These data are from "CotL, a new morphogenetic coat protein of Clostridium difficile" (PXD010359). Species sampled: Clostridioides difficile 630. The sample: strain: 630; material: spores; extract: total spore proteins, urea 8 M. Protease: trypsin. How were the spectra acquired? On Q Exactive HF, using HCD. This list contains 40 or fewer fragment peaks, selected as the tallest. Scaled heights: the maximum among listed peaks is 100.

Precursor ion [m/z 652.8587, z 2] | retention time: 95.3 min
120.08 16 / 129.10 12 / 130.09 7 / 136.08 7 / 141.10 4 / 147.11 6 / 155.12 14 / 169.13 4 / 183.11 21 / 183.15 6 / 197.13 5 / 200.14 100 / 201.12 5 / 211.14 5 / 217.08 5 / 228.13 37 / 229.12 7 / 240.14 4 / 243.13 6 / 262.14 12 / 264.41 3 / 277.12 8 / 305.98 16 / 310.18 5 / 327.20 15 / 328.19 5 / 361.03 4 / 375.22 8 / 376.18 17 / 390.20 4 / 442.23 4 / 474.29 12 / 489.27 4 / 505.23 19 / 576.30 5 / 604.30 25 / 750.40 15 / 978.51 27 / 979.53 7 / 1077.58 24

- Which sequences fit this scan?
  NLVDIFEVIDK
Match probability: 0.99
Competing matches: none close

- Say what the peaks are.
  147.11 (y1), 262.14 (y2), 375.22 (y3), 474.29 (y4), 750.40 (y6), 978.51 (y8), 1077.58 (y9), 228.13 (b2), 327.20 (b3), 442.23 (b4), 129.10 (y1-H2O), 130.09 (y1-NH3), 310.18 (b3-NH3), 200.14 (a2), 201.12 (int. DI-CO), 229.12 (int. DI), 277.12 (int. FE), 328.19 (int. LVD), 376.18 (int. DIF), 390.20 (int. IFE), 489.27 (int. IFEV), 505.23 (int. DIFE), 120.08 (immonium F)

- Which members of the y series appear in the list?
  y1, y2, y3, y4, y6, y8 and y9.

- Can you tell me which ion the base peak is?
  At m/z 200.14: a2, corresponding to the first 2 residues (NL), charge 1+, minus CO.